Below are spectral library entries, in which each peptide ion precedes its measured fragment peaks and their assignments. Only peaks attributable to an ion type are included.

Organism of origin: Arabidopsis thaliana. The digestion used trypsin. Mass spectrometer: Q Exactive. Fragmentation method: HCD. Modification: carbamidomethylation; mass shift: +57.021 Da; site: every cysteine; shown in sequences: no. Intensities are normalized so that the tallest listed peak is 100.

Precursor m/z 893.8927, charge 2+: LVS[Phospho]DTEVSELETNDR
175.119 35 y1
185.165 33 a2
213.160 16 b2
505.236 24 y4
627.298 23 b6-H3PO4
634.279 31 y5
726.367 35 b7-H3PO4
747.364 30 y6
844.902 85 parent-H3PO4(2+)
876.409 34 y7
963.438 100 y8
1191.549 28 y10
1292.599 19 y11
P(correct): 0.90
Alternative assignments: LVSDT[Phospho]EVSELETNDR [0.05]

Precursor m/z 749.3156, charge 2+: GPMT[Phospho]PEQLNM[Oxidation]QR
155.082 23 b2
175.119 9 y1
369.159 56 b4-H3PO4
467.136 7 b4
516.251 12 y8(2+)
557.769 21 y9-H3PO4(2+)
564.256 15 y4
595.253 6 b6-H3PO4
623.289 14 y10-H3PO4(2+)
677.341 13 y5
700.326 100 parent-H3PO4(2+)
717.317 18 parent-CH4SO(2+)
723.316 7 b7-H3PO4
740.802 9 parent-NH3(2+)
805.398 14 y6
836.396 7 b8-H3PO4
967.496 29 y8-CH4SO
1031.495 77 y8
1114.532 16 y9-H3PO4
1245.568 6 y10-H3PO4
P(correct): 0.99

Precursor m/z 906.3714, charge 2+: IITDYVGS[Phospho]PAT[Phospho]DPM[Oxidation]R
199.181 62 a2
227.175 46 b2
380.146 32 internal TDY
419.207 100 y3
443.250 19 b4
479.215 20 internal TDYV
493.231 27 internal ITDY
534.234 29 y4
578.320 21 a5
606.313 33 b5
617.271 22 y5-H3PO4
705.381 27 b6
744.297 30 y13-H3PO4(2+)
785.361 47 y7-H3PO4
831.428 16 b8-H3PO4
857.386 64 parent-H3PO4(2+)
883.339 42 y7
1009.380 75 y9-H3PO4
1107.356 75 y9
1206.427 28 y10
1487.588 15 y13-H3PO4
P(correct): 0.99